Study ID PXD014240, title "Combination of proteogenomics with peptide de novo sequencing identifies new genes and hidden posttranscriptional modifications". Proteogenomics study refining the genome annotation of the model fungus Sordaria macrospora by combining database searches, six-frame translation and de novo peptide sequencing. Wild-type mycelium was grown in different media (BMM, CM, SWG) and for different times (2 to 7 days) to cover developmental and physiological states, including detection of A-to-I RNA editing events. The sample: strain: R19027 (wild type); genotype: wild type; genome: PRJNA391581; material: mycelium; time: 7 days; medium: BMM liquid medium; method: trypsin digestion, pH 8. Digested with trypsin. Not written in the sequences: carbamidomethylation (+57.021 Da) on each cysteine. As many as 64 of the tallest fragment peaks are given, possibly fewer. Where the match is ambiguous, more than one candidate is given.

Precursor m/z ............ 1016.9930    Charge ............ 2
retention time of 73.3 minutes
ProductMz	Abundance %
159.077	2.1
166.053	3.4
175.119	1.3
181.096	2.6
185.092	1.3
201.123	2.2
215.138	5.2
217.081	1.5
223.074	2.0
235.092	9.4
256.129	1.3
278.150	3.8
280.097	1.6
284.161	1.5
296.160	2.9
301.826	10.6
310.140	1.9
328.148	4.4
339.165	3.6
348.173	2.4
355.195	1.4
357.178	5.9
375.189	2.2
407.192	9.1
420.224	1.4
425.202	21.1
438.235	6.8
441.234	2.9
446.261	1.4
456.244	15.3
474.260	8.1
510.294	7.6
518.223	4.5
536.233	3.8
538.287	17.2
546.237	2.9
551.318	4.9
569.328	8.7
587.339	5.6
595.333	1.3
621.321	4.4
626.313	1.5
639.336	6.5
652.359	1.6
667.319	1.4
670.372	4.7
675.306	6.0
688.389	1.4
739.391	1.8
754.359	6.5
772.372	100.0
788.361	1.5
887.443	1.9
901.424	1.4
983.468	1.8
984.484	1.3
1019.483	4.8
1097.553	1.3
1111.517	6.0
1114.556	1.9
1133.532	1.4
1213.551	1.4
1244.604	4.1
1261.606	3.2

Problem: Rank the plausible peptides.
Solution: TATTVITSEDIEPPTEITD
Match confidence: 0.99
Alternatives: -

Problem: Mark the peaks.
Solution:
internal-TV	201.123
internal-IT	215.138
y2-H2O	217.081
y2	235.092
b3-H2O	256.129
internal-PPT-H2O	278.150
internal-PPT	296.160
internal-PTE-H2O	310.140
internal-PTE	328.148
y3	348.173
b4-H2O	357.178
b4	375.189
internal-EPPT	425.202
internal-PTEI	441.234
a5	446.261
b5-H2O	456.244
b5	474.260
internal-PPTEI	538.287
b6-H2O	569.328
b6	587.339
internal-PPTEIT	639.336
b7-H2O	670.372
b7	688.389
y7-H2O	754.359
y7	772.372
y8	901.424
b10	1019.483
y10-H2O	1111.517
b11-H2O	1114.556
b12	1261.606

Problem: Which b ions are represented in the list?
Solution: b4, b5, b6, b7, b10 and b12.

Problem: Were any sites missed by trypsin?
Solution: Zero missed sites.

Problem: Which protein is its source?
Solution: Serine/threonine-protein phosphatase (SMACR_08534, A0A8S8ZI02), residues 94 to 112.